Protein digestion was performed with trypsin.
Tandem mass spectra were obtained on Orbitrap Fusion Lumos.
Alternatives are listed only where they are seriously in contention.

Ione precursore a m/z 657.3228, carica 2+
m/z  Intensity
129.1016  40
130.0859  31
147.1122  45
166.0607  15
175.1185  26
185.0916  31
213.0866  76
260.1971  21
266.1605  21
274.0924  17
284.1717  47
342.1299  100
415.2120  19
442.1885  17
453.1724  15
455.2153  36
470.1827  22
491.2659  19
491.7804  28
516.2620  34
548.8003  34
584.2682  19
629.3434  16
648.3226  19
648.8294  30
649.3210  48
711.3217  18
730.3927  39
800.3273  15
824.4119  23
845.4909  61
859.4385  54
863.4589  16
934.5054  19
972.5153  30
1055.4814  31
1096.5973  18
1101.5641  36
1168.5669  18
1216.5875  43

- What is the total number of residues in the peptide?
  Length: 11 residues.

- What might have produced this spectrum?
  PDELETITMHK - almost certain, 99%

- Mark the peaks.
  m/z 129.1016: y1-H2O
m/z 130.0859: y1-NH3
m/z 147.1122: y1
m/z 185.0916: a2
m/z 213.0866: b2
m/z 266.1605: y2-H2O
m/z 284.1717: y2
m/z 342.1299: b3
m/z 415.2120: y3
m/z 455.2153: b4
m/z 516.2620: y4
m/z 584.2682: b10²⁺
m/z 629.3434: y5
m/z 648.3226: prec-H2O²⁺
m/z 730.3927: y6
m/z 859.4385: y7
m/z 972.5153: y8
m/z 1101.5641: y9
m/z 1216.5875: y10

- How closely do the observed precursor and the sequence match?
  The theoretical m/z is 657.3239, which gives an error of -1.7 ppm.